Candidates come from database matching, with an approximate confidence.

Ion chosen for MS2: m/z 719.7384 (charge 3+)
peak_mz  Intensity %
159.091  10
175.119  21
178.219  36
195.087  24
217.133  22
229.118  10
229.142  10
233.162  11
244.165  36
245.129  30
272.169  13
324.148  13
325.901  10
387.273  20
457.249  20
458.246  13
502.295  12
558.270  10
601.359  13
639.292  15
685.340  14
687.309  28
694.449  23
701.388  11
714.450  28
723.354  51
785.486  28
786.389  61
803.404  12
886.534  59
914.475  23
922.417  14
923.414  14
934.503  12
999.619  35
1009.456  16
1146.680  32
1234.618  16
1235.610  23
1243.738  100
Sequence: HGLSYEVKPFLTALVDIVR
P(correct): 99%
Other possibilities: none
Modifications: none; Monoisotopic mass: 2156.1994 Da; Share of listed intensity explained: 58%; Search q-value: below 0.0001; Protein: Fatty acid desaturase 3 (FADS3, Q9Y5Q0); Species: Homo sapiens; Observed mass: 2156.193 Da; Order taken from the database: H1-G2, L3-Y5, I17-V18
Annotation: y1 175.12, b2 195.09, int(PF-CO) 217.13, int(EV) 229.12, int(PF) 245.13, y3 387.27, y4 502.30, b5 558.27, y5 601.36, b6 687.31, y6 714.45, y7 785.49, b7 786.39, y8 886.53, b8 914.48, y9 999.62, y10 1146.68, y11 1243.74

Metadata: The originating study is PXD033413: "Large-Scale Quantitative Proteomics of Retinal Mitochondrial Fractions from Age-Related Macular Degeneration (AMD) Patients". Taxon: Homo sapiens. Conditions of this sample: material: retinal pigment epithelium, organelle-enriched fraction; clinical group: early AMD (Minnesota Grading System stage 2). Digestion: trypsin. Instrument = Orbitrap Fusion Lumos.